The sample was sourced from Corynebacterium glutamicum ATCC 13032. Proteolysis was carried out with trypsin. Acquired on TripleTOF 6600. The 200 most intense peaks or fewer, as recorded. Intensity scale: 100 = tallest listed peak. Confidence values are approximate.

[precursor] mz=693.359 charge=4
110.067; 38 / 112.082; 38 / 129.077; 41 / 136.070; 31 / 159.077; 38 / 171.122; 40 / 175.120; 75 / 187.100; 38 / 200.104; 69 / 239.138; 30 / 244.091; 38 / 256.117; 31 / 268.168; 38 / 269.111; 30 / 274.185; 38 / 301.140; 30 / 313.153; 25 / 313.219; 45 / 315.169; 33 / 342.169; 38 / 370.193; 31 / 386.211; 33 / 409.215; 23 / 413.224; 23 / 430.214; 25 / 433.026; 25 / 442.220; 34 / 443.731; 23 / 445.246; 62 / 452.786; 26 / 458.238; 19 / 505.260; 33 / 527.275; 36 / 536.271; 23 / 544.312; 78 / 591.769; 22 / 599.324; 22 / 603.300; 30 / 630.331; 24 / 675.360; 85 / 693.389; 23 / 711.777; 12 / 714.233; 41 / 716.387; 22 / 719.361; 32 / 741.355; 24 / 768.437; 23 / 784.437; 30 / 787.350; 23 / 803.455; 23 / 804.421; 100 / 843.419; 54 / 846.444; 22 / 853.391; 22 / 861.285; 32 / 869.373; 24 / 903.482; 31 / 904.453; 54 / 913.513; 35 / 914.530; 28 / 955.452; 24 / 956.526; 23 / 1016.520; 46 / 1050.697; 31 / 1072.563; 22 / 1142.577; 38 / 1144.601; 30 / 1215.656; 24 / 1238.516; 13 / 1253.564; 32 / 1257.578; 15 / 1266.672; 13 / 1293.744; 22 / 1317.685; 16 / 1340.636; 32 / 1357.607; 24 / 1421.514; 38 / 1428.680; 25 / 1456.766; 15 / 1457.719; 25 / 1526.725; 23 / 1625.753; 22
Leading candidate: VRGGEKSELDADQAVAQIVEMVAQAR, probability 90%
PTMs: none | Chemical formula: C115H196N36O41S | Share of listed intensity explained: 25% | Protein: Proline--tRNA ligase (proS, Q8NP31) | Location: 562-587 | Species: Corynebacterium glutamicum | Measured neutral mass: 2769.407 Da | Order not fixed by the main ion series: V1-E8, D12-V15, Q17-I18, V19-E20, A23-A25
Matched peaks: 175.120 = y1, 244.091 = int(GGE), 430.214 = int(MVAQ), 443.731 = y8-NH3 2+, 445.246 = y4, 527.275 = b10-H2O 2+, 536.271 = b10 2+, 544.312 = y5, 599.324 = y11-H2O 2+, 675.360 = y6, 843.419 = b8, 903.482 = y8, 956.526 = b9, 1142.577 = b11, 1144.601 = y10, 1215.656 = y11